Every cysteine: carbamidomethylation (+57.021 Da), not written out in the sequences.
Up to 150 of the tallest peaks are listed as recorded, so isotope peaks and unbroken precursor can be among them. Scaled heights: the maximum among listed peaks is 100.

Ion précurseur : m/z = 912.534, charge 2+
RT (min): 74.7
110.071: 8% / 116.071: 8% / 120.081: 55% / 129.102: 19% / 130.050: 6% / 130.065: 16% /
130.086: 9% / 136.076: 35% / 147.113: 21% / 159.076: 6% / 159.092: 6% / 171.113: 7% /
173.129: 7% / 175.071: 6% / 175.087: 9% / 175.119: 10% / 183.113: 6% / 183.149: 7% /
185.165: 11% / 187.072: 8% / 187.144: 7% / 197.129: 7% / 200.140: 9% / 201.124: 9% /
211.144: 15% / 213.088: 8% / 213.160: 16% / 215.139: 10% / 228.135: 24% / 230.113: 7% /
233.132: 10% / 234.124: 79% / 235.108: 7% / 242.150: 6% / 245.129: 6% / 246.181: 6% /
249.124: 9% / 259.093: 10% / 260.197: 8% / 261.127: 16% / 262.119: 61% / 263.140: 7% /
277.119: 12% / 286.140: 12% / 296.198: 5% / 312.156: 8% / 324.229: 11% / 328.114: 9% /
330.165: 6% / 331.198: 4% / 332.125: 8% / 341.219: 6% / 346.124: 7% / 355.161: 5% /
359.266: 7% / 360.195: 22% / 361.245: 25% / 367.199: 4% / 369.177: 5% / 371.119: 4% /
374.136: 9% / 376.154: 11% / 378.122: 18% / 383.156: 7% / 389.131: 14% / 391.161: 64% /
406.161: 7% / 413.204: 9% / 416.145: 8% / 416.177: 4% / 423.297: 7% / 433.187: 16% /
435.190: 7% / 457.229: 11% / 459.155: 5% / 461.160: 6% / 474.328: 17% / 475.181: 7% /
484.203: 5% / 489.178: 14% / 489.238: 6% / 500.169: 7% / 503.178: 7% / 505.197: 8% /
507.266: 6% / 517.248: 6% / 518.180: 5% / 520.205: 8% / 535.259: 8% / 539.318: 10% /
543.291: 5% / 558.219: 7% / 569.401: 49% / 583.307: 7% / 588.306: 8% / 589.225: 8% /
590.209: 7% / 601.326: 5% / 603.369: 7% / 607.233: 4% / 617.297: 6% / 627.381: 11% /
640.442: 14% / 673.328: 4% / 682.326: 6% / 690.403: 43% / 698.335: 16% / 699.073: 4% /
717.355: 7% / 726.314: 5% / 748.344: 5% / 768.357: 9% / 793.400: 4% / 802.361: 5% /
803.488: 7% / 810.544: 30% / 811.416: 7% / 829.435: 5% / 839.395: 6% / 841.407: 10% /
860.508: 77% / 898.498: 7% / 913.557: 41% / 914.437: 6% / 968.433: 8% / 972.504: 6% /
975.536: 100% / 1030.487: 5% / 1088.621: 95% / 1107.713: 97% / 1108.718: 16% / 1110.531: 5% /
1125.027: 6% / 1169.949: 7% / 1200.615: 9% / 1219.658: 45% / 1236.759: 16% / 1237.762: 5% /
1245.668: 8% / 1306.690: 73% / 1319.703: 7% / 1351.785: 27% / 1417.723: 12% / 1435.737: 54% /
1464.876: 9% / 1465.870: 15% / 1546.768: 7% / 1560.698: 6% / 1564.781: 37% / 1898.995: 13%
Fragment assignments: 147.113: y1 +K, 246.181: y2 +V, 359.266: y3 +L, 569.401: y5 +PL, 640.442: y6 +A, 810.544: y8 +GL, 1107.713: y11 +PSL, 1236.759: y12 +E, 1351.785: y13 +D, 1464.876: y14 +L, 213.160: b2 +VL, 360.195: b3 +M[Oxidation], 588.306: b5 +LD, 717.355: b6 +E, 129.102: y1-H2O, 130.086: y1-NH3, 296.198: b3-CH4SO, 185.165: a2, 1108.718: y11 isotope, 1237.762: y12 isotope, 1465.870: y14 isotope
Candidate: VLM[Oxidation]LDEPSLGLAPLLVK (0.99)
Modified residues: oxidation on M3; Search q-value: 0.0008; Stretches of unproven order: V1-L2, P7-L9, G10-L11, P13-L14
Another precursor seems to contribute: NFEESMLDGLSELTIK (2+, m/z 913.45): 260.197: y2, 262.119: b2, 361.245: y3, 391.161: b3, 474.328: y4, 520.205: b4, 603.369: y5, 607.233: b5, 690.403: y6, 803.488: y7, 860.508: y8, 975.536: y9, 1088.621: y10, 1219.658: y11, 1306.690: y12, 1435.737: y13, 1564.781: y14

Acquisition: The enzyme used for digestion was trypsin. Measurements were performed with Orbitrap Exploris 480 as the instrument.